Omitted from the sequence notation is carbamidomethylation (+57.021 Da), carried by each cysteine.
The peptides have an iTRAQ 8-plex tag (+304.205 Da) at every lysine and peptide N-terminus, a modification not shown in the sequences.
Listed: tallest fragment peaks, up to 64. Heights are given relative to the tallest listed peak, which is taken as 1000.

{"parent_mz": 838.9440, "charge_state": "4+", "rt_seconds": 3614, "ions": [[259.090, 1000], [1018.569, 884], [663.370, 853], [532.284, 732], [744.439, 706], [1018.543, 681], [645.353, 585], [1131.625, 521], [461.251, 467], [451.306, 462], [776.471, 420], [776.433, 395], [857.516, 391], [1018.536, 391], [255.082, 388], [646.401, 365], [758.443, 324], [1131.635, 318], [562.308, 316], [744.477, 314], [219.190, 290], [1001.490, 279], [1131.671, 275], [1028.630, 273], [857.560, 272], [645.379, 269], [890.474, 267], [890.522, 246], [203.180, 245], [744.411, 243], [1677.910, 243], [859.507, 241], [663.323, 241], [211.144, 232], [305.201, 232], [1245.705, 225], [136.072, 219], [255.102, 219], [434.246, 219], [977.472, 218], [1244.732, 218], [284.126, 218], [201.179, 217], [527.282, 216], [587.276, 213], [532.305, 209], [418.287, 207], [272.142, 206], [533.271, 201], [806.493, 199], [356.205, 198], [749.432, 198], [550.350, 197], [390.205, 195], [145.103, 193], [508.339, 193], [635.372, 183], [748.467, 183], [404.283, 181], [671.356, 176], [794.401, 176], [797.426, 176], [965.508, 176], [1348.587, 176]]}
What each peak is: 390.205 is y(3)+ +TNR | 461.251 is y(4)+ +A | 532.284 is y(5)+ +A | 645.379 is y(6)+ +I | 744.439 is y(7)+ +V | 857.516 is y(8)+ +I | 562.308 is b(2)+ +EQ | 663.370 is b(3)+ +T | 776.433 is b(4)+ +L | 890.474 is b(5)+ +N | 1018.543 is b(6)+ +Q | 1131.635 is b(7)+ +L | 1244.732 is b(8)+ +L | 645.353 is b(3)-H2O+ | 758.443 is b(4)-H2O+ | 635.372 is a(3)+
Assignment: EQTLNQLLTEMDGFEGNTGIIVIAATNR [90%]
Formula: C137[13C]7H238N39[15N]O49S; Theoretical neutral mass: 3351.7287 Da; Error: +5.4 ppm; Share of listed intensity explained: 34%; Backbone bonds with an ion: 13 of 27

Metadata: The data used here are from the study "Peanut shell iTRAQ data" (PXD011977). Sample organism: Arachis hypogaea. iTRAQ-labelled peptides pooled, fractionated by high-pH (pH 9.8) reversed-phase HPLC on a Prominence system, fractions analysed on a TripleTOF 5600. The digest was prepared with trypsin. Instrument = TripleTOF 5600.